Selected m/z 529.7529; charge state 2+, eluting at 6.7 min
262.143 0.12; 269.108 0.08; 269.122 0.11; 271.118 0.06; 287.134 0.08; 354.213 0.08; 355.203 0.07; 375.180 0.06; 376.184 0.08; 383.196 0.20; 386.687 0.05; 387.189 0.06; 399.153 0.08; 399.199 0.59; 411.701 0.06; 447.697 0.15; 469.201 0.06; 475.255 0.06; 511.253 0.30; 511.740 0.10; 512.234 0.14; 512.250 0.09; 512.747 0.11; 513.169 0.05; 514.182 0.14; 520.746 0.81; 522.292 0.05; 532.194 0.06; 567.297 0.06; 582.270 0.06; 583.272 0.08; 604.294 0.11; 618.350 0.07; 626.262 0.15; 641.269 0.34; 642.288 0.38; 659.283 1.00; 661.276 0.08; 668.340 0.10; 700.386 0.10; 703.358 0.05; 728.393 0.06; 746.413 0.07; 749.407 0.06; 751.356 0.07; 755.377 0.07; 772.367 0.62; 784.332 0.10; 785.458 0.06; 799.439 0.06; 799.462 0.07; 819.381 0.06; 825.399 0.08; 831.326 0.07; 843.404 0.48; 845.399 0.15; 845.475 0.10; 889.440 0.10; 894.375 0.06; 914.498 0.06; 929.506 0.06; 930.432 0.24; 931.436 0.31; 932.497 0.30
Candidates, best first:
#1 QSALEMHDK (99%)
Modifications: none | Chemical formula: C43H71N13O16S | Mass error: +4.7 ppm | Intensity explained: 60% | Bond coverage: 6 of 8 | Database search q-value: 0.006 | Neutral mass: 1057.491 Da | Residues the ladder does not order: E5-M6, D8-K9
Peak identities: 659.283 = y5; 520.746 = precursor-H2O 2+; 772.367 = y6; 399.199 = y3; 843.404 = y7; 642.288 = b6-H2O; 641.269 = y5-H2O; 511.253 = b5-H2O; 930.432 = y8; 383.196 = b4-NH3; 447.697 = b8-H2O 2+; 512.234 = b5-NH3; 262.143 = y2; 269.122 = b3-H2O; 269.108 = MH internal; 287.134 = b3; 825.399 = y7-H2O; 894.375 = b8-H2O; 386.687 = y6 2+

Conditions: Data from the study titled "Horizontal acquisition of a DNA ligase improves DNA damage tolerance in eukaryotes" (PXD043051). This sample is of Adineta vaga origin. Recorded for this sample: material: whole animal soluble protein extract. Peptides were produced with trypsin as the protease. Data acquired on timsTOF Pro.